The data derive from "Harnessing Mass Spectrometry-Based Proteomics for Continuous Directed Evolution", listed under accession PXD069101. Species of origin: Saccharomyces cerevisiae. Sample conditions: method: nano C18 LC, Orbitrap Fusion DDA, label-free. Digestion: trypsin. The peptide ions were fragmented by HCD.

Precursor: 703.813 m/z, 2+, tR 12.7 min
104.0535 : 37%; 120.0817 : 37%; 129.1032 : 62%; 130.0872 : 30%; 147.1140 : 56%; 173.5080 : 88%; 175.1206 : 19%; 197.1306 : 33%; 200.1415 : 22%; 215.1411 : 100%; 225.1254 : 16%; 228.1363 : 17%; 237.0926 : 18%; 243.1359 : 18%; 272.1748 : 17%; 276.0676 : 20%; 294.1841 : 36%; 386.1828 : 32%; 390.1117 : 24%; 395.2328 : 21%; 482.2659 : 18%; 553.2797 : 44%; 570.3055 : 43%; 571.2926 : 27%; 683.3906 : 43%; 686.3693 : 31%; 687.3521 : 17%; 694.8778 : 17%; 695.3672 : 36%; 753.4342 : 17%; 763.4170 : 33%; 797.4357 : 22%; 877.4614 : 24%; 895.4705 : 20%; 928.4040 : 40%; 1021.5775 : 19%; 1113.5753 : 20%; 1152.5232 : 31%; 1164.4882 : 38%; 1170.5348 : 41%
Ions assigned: 237.0926 -> y2 +MS | 1164.4882 -> y10 | 243.1359 -> b2 +EI | 571.2926 -> b5 +DGR | 895.4705 -> b8 +PIN | 1170.5348 -> b10 +C[+57.0215]D | 225.1254 -> b2-18 | 553.2797 -> b5-18 | 763.4170 -> b7-18 | 877.4614 -> b8-18 | 1152.5232 -> b10-18 | 215.1411 -> a2 | 390.1117 -> internal NC[+57.0215]D | 104.0535 -> Imm-M
First choice: EIDGRPINC[+57.0215]DMS
How sure: 85%
PTMs: carbamidomethylation on C9
Elemental formula: C55H91N17O22S2
Monoisotopic mass: 1405.5966 Da
Source protein: Nuclear localization sequence-binding protein (NSR1, P27476)
Location: 233-244
Species: Saccharomyces cerevisiae
Specificity: one end was not made by the enzyme
Order not fixed by the main ion series: E1-I2, D3-R5, P6-N8, C9-D10, M11-S12